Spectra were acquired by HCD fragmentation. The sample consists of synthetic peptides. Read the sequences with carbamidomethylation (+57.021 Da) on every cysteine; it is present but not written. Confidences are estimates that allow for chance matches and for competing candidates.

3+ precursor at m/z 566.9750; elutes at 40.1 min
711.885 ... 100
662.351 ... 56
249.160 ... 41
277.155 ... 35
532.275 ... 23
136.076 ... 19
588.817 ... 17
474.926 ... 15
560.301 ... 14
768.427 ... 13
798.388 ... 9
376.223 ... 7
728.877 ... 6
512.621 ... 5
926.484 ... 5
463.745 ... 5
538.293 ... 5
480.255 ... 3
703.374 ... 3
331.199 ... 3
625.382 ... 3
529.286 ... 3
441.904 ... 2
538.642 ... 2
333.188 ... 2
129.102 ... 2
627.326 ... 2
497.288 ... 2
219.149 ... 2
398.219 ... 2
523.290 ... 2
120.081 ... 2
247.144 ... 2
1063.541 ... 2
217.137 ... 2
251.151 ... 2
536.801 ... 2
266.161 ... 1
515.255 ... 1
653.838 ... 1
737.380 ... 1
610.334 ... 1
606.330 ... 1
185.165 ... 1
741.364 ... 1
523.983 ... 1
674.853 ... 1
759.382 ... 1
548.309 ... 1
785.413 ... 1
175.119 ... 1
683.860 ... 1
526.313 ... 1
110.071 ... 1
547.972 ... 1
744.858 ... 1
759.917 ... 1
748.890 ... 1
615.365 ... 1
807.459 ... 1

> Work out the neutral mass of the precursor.
Computed: 1697.903 Da. Method: (m/z − 1.00728) × 3.

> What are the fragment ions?
175.12 (y1 +R); 333.19 (y3 +SA); 480.26 (y4 +F); 627.33 (y5 +F); 741.36 (y6 +N); 798.39 (y7 +G); 926.48 (y8 +K); 463.75 (y8^2); 1063.54 (y9 +H); 532.28 (y9^2); 588.82 (y10^2 +L); 662.35 (y11^2 +F); 441.90 (y11^3); 711.89 (y12^2 +V); 474.93 (y12^3); 768.43 (y13^2 +L); 512.62 (y13^3); 277.16 (b2 +YL); 376.22 (b3 +V); 523.29 (b4 +F); 536.80 (b9^2); 610.33 (b10^2 +F); 653.84 (y11-NH3^2); 703.37 (y12-NH3^2); 759.92 (y13-NH3^2); 249.16 (a2); 219.15 (int(VF-CO)); 247.14 (int(VF)); 251.15 (int(LH)); 266.16 (int(HK)); 398.22 (int(FLH)); 497.29 (int(VFLH)); 526.31 (int(FLHK)); 110.07 (imm H); 120.08 (imm F); 136.08 (imm Y)

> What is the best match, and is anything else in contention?
YLVFLHKGNFFSAR, probability 99%